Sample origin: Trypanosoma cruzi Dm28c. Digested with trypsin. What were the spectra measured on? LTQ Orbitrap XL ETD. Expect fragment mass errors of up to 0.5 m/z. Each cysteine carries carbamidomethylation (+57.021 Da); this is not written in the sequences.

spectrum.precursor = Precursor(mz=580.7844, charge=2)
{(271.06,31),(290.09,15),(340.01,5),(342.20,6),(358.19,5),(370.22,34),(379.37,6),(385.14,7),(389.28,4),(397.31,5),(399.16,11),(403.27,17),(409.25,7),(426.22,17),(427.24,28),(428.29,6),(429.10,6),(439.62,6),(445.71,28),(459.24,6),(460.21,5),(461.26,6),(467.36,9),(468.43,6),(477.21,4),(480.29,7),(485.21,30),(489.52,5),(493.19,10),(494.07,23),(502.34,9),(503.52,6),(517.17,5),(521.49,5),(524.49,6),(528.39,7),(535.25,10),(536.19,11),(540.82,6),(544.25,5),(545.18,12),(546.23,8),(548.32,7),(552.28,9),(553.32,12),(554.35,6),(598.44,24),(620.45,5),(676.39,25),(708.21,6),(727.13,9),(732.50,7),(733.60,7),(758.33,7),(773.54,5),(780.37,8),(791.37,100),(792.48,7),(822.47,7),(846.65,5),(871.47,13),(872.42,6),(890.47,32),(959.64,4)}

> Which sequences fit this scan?
(+27.99)-EIVDLCLDR (prob. 90%)

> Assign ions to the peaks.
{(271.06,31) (b2),(290.09,15) (y2),(340.01,5) (?),(342.20,6) (a3),(358.19,5) (?),(370.22,34) (b3),(379.37,6) (?),(385.14,7) (?),(389.28,4) (?),(397.31,5) (?),(399.16,11) (?),(403.27,17) (y3),(409.25,7) (?),(426.22,17) (?),(427.24,28) (?),(428.29,6) (?),(429.10,6) (?),(439.62,6) (?),(445.71,28) (y7(2+)),(459.24,6) (?),(460.21,5) (?),(461.26,6) (?),(467.36,9) (?),(468.43,6) (?),(477.21,4) (?),(480.29,7) (?),(485.21,30) (b4),(489.52,5) (?),(493.19,10) (?),(494.07,23) (?),(502.34,9) (y8(2+)),(503.52,6) (?),(517.17,5) (?),(521.49,5) (?),(524.49,6) (?),(528.39,7) (?),(535.25,10) (?),(536.19,11) (?),(540.82,6) (?),(544.25,5) (?),(545.18,12) (y4-H2O),(546.23,8) (?),(548.32,7) (?),(552.28,9) (?),(553.32,12) (?),(554.35,6) (?),(598.44,24) (b5),(620.45,5) (?),(676.39,25) (y5),(708.21,6) (?),(727.13,9) (?),(732.50,7) (?),(733.60,7) (?),(758.33,7) (b6),(773.54,5) (?),(780.37,8) (?),(791.37,100) (y6),(792.48,7) (y6 13C),(822.47,7) (?),(846.65,5) (?),(871.47,13) (b7),(872.42,6) (?),(890.47,32) (y7),(959.64,4) (?)}

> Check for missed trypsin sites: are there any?
No site was missed.

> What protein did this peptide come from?
Tubulin alpha chain (Q27352), residues 113 to 121; number of other genes with the same peptide: 20.

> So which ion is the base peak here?
Ion: y6. m/z: 791.37. Corresponds to the last 6 residues (DLCLDR), charge 1+.